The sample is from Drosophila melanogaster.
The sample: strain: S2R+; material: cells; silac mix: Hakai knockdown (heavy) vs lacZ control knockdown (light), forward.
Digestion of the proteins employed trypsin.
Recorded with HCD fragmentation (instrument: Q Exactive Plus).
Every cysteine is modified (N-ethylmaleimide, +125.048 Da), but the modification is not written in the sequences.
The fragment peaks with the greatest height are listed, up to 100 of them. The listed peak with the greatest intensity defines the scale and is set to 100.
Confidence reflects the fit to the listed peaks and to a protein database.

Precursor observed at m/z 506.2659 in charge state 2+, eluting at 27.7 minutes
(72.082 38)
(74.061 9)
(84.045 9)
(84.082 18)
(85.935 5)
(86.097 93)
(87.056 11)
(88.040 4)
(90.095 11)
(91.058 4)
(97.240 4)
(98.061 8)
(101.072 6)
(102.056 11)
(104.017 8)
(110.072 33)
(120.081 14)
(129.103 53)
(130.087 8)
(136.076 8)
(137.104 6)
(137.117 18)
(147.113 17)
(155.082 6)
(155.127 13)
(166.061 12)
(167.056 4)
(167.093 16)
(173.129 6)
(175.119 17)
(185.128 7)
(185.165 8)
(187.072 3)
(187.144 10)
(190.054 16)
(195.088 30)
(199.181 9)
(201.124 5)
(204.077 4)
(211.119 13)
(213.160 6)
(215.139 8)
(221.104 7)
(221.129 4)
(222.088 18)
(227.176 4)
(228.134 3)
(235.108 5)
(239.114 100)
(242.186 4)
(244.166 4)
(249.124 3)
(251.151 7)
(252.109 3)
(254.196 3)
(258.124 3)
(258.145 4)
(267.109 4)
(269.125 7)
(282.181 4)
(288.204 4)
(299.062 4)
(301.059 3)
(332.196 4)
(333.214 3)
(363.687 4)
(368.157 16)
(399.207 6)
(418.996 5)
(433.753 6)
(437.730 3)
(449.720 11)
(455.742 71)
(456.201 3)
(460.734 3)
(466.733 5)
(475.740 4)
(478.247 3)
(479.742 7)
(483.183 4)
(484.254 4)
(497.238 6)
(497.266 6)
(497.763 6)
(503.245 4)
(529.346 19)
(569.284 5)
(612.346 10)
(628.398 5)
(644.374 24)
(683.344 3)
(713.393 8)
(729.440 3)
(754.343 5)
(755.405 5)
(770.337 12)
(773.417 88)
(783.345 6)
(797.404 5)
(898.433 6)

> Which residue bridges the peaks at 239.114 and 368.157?
The gap amounts to 129.043; the matching residue is glutamate (E) at residue mass 129.043.

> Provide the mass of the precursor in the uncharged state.
The expression (m/z − 1.00728) × 2 evaluates to 1010.517 Da.

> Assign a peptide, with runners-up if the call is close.
THEDLQLR (0.99)

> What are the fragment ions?
b2 (239.114) | imm(L/I) (86.097) | y6 (773.417) | y7²⁺ (455.742) | imm(H) (110.072) | y5 (644.374) | y4 (529.346) | y1 (175.119) | b3 (368.157) | a2 (211.119) | imm(E) (102.056) | imm(E-H2O) (84.045) | a1 (74.061) | b2-H2O (221.104) | imm(Q) (101.072) | y6-H2O (755.405) | imm(D) (88.040) | y2 (288.204) | b4 (483.183) | internal HE (267.109)

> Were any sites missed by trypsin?
It has none.